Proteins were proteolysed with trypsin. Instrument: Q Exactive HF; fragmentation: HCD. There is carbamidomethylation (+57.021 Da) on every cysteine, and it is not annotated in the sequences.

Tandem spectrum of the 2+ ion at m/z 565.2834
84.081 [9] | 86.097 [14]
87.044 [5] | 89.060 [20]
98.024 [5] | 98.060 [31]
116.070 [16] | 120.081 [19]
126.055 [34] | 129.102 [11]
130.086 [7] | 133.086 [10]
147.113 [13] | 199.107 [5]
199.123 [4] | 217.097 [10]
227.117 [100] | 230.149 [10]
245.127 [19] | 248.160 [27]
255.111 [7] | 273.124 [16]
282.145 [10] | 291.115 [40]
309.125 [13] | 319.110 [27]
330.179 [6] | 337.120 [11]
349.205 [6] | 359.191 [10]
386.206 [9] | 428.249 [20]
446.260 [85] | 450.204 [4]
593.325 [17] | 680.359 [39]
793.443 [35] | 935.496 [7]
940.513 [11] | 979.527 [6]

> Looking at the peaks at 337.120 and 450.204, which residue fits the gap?
That is a gap of 113.084, so it matches leucine or isoleucine (L/I) (residue mass 113.084).

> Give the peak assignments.
147.113 → y1 +K
248.160 → y2 +T
349.205 → y3 +T
446.260 → y4 +P
593.325 → y5 +F
680.359 → y6 +S
793.443 → y7 +L
940.513 → y8 +F
337.120 → b2 +[+42.0106]-M[+15.9949]F
450.204 → b3 +L
129.102 → y1-H2O
130.086 → y1-NH3
230.149 → y2-H2O
428.249 → y4-H2O
273.124 → b2-CH4SO
319.110 → b2-H2O
386.206 → b3-CH4SO
309.125 → a2
199.107 → int. PT
245.127 → int. FP
84.081 → K-NH3 immonium
86.097 → L/I immonium
120.081 → F immonium

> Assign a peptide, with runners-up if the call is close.
[+42.0106]-M[+15.9949]FLSFPTTK [90%]

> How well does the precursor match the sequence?
Error in ppm: -0.3 (calculated m/z 565.2835).

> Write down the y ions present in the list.
y1, y2, y3, y4, y5, y6, y7 and y8.

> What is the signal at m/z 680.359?
m/z 680.359 is labelled y6, which refers to the last 6 residues (SFPTTK), charge 1+.

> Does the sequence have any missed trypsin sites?
No missed sites.